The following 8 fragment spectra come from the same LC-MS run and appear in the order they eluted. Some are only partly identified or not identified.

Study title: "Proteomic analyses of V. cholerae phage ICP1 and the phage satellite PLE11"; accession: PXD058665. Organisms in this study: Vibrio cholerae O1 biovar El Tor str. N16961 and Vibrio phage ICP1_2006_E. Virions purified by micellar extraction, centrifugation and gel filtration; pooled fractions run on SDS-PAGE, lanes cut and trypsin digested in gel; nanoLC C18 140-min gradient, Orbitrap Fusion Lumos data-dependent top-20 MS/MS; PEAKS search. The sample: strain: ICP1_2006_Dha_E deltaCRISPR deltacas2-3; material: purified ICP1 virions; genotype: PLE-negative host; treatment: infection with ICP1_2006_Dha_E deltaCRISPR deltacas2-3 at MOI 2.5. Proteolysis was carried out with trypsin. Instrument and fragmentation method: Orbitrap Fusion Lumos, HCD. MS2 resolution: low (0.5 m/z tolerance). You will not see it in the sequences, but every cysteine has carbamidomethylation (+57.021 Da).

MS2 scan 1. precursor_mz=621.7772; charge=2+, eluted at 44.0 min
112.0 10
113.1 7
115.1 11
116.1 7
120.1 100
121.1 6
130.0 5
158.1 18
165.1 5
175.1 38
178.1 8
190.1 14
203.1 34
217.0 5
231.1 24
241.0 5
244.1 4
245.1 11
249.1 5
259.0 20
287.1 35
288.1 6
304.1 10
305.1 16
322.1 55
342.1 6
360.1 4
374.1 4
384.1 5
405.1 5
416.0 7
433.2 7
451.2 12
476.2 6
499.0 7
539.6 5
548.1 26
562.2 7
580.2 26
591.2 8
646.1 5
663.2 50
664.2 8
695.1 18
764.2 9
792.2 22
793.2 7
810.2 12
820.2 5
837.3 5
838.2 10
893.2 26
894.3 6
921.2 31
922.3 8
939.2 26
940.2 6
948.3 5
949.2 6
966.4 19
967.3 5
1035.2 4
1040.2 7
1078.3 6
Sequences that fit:
#1 FREDDEEFR 99%
Modifications: none | Elemental formula: C53H75N15O20 | Bonds covered: 7 of 8 | Protein match: Putative baseplate component (ORF73, F1D195) | Location: 264-272
Fragment annotation: [(158.1, "y1-NH3"), (175.1, "y1"), (287.1, "b2-NH3"), (304.1, "b2"), (305.1, "y2-NH3"), (322.1, "y2"), (405.1, "a3"), (416.0, "b3-NH3"), (451.2, "y3"), (548.1, "b4"), (562.2, "y4-H2O"), (580.2, "y4"), (646.1, "b5-NH3"), (663.2, "b5"), (664.2, "b5 M+1"), (695.1, "y5"), (764.2, "a6"), (792.2, "b6"), (810.2, "y6"), (893.2, "a7"), (921.2, "b7"), (939.2, "y7"), (940.2, "y7 M+1"), (1078.3, "y8-NH3")]

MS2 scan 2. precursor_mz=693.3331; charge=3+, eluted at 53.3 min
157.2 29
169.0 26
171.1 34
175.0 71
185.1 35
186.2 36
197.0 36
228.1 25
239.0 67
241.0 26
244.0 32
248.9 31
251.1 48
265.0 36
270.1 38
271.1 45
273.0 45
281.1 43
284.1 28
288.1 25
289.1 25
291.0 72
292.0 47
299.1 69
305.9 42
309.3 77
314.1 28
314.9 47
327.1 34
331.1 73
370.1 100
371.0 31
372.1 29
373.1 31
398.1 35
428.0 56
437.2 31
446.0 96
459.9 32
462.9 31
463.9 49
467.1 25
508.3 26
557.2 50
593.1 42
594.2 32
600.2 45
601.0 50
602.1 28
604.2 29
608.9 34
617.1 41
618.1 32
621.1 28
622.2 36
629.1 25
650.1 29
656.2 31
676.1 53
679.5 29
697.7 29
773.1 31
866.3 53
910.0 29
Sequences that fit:
#1 VPSNAVVM(ox)SNLMSDGNDRR 55%
#2 VPSNAVVMSNLM(ox)SDGNDRR 35%
The peaks do not settle the modification site.
Protein match: Uncharacterized protein ORF76 (ORF76, F1D198) | Location: 53-71
Fragment annotation (first sequence): [(169.0, "a2"), (175.0, "y1"), (197.0, "b2"), (284.1, "b3"), (314.1, "y2-NH3"), (331.1, "y2"), (398.1, "b4"), (446.0, "y3"), (508.3, "b10(2+)"), (617.1, "y5"), (621.1, "b12-H2O(2+)"), (650.1, "b7-NH3"), (697.7, "y12-NH3(2+) or y12-H2O(2+)")]

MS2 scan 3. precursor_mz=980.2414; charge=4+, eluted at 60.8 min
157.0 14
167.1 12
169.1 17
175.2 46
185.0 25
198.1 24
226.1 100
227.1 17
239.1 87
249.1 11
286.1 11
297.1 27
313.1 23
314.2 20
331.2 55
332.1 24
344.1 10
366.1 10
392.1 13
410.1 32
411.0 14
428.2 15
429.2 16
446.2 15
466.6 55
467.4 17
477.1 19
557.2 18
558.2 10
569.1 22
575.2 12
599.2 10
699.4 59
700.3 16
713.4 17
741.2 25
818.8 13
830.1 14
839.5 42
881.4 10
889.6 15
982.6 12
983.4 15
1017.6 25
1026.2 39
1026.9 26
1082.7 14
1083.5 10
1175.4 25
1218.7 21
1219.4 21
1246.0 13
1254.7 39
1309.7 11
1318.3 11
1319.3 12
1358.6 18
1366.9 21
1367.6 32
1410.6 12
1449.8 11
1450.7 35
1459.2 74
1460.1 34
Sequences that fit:
#1 AATTTFLAPQPSPQASGQISGETPVGSGGTSTTKEEDRR 90%
Modifications: none | Elemental formula: C163H265N49O63 | Bonds covered: 14 of 38 | Protein match: Uncharacterized protein ORF78 (ORF78, F1D1A0) | Location: 139-177
Fragment annotation: [(157.0, "y1-H2O"), (175.2, "y1"), (226.1, "b3-H2O"), (313.1, "y2-H2O"), (331.2, "y2"), (428.2, "b5-H2O or y3-H2O"), (446.2, "y3 or b5"), (467.4, "y7(2+)"), (557.2, "y4-H2O"), (575.2, "y4"), (889.6, "y17(2+)"), (982.6, "y19(2+)"), (1026.2, "y20(2+)"), (1082.7, "y21(2+)"), (1175.4, "y23(2+)"), (1218.7, "y24(2+)"), (1318.3, "y26(2+)"), (1366.9, "y27(2+)"), (1410.6, "y28(2+)"), (1449.8, "y29-H2O(2+)"), (1459.2, "y29(2+)")]

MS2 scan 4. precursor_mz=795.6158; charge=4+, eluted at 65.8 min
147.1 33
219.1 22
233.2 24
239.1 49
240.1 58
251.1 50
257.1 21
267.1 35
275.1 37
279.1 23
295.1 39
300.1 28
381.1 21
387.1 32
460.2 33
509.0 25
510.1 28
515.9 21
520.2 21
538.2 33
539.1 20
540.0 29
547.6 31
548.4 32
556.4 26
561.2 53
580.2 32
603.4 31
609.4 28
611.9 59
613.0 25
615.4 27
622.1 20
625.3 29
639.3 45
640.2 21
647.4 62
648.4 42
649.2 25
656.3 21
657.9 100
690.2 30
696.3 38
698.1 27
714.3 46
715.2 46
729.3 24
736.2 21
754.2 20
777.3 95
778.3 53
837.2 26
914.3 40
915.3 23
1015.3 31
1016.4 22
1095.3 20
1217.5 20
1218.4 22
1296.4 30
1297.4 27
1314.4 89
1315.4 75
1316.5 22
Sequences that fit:
#1 QQM(ox)TNLHAGDQAYMFLPSDTHSETGQGAK 90%
#2 QQMTNLHAGDQAYM(ox)FLPSDTHSETGQGAK 5%
The peaks do not settle the modification site.
Modifications: oxidation on M3 | Elemental formula: C133H203N39O48S2 | Bonds covered: 14 of 28 | Protein match: Uncharacterized protein ORF127 (ORF127, F1D1F0) | Location: 292-320
Fragment annotation (first sequence): [(147.1, "y1"), (239.1, "b2-H2O"), (257.1, "b2"), (275.1, "y3"), (460.2, "y5"), (561.2, "y6"), (609.4, "y12(2+)"), (647.4, "y18(3+)"), (656.3, "b12(2+)"), (657.9, "y13(2+)"), (690.2, "y7"), (714.3, "y14(2+)"), (777.3, "y8"), (778.3, "y8 M+1"), (914.3, "y9"), (915.3, "y9 M+1"), (1015.3, "y10"), (1016.4, "y10 M+1"), (1095.3, "b10-NH3"), (1217.5, "y12"), (1296.4, "y13-H2O"), (1297.4, "y13-H2O M+1"), (1314.4, "y13"), (1315.4, "y13 M+1")]

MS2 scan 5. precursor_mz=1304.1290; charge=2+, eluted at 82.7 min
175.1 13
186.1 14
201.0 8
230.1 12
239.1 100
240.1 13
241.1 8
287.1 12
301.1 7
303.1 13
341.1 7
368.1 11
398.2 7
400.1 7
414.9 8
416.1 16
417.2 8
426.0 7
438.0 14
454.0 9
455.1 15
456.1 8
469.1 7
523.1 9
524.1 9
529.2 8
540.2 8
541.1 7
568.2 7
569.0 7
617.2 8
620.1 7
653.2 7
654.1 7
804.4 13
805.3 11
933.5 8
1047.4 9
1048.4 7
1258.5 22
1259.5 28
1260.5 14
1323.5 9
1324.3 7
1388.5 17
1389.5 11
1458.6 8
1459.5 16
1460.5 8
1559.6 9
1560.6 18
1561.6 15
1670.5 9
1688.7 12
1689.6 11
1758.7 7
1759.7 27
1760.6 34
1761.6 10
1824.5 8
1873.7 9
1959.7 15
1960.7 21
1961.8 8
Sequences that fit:
#1 NANDGISIAQTAEGAM(ox)NESTSILQR 90%
Modifications: oxidation on M16 | Elemental formula: C104H175N33O43S | Bonds covered: 8 of 24 | Protein match: Flagellin A (flaA, P0C6C3) | Location: 67-91
Fragment annotation: [(175.1, "y1"), (186.1, "b2"), (303.1, "y2"), (416.1, "y3"), (454.0, "b5-H2O"), (455.1, "b5-NH3"), (529.2, "y4"), (568.2, "b6-NH3"), (654.1, "b7-H2O"), (804.4, "y7"), (933.5, "y8"), (1047.4, "y9"), (1048.4, "y9 M+1"), (1560.6, "b16"), (1561.6, "b16 M+1"), (1873.7, "b19-NH3")]

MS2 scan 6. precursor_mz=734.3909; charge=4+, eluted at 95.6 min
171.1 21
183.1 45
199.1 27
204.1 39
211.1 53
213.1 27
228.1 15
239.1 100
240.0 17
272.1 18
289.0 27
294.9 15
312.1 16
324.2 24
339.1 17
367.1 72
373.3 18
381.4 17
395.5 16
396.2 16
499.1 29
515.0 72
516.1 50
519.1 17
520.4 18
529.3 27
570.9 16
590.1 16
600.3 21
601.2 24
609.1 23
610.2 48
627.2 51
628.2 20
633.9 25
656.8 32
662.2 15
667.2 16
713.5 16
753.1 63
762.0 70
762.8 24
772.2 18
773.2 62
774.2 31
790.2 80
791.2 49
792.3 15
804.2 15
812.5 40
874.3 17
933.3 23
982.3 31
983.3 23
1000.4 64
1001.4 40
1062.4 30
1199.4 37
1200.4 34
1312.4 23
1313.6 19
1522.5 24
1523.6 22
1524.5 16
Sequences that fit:
#1 QPICQYPLIVVTPILHEEHNSVYGK 99%
Modifications: only the fixed ones | Elemental formula: C134H208N34O38S | Bonds covered: 16 of 24 | Protein match: Uncharacterized protein ORF85 (ORF85, F1D1A7) | Location: 159-183
Fragment annotation: [(204.1, "y2"), (339.1, "b3"), (367.1, "y3"), (499.1, "b4"), (600.3, "y10(2+)"), (609.1, "b5-H2O"), (610.2, "b5-NH3"), (627.2, "b5"), (628.2, "b5 M+1"), (667.2, "y6"), (713.5, "y12(2+)"), (762.0, "y13(2+)"), (772.2, "b6-H2O"), (773.2, "b6-NH3"), (774.2, "b6-NH3 M+1"), (790.2, "b6"), (791.2, "b6 M+1"), (804.2, "y7"), (812.5, "y14(2+)"), (933.3, "y8"), (1000.4, "b8"), (1001.4, "b8 M+1"), (1062.4, "y9"), (1199.4, "y10"), (1200.4, "y10 M+1"), (1312.4, "y11"), (1313.6, "y11 M+1")]

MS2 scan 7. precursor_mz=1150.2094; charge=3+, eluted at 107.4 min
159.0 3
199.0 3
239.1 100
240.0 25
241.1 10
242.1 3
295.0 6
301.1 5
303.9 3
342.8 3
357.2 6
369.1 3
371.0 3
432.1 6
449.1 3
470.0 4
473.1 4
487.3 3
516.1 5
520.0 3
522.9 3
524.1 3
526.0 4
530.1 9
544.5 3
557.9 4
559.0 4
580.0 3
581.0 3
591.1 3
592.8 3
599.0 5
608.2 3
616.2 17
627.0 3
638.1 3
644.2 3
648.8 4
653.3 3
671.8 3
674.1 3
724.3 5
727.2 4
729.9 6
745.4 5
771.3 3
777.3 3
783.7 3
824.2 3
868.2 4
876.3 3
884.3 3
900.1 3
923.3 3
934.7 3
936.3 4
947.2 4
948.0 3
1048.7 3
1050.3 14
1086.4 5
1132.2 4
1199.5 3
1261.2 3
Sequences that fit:
#1 TYNSGSVLSNWNGIDLAEGYQSM(ox)SIEPSGDLK 60%
Fragment annotation: [(159.0, "immonium W"), (357.2, "y3-H2O"), (432.1, "y4"), (449.1, "b4-NH3"), (616.2, "y6"), (745.4, "y7")]

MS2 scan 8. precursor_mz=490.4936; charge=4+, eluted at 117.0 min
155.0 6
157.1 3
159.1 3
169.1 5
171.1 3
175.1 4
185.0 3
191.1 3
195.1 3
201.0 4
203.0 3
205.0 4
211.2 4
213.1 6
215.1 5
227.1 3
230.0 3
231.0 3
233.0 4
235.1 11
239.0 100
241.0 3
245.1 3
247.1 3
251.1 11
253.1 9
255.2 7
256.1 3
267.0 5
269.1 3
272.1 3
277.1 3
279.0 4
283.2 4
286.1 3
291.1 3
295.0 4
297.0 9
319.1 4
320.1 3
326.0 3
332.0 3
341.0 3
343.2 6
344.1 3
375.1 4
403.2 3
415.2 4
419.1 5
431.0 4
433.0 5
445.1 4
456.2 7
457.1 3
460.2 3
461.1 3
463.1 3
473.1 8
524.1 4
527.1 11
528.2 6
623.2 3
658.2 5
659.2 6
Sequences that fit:
#1 M(ox)GDFGVVDYTSLMALAPR 90%
Modifications: oxidation on M1 | Elemental formula: C86H135N21O27S2 | Bonds covered: 8 of 17 | Protein match: Putative major head protein (ORF122, F1D1E5) | Location: 4-21
Fragment annotation: [(205.0, "b2"), (272.1, "y2"), (343.2, "y3"), (456.2, "y4"), (524.1, "b5"), (527.1, "y5"), (623.2, "b6"), (658.2, "y6")]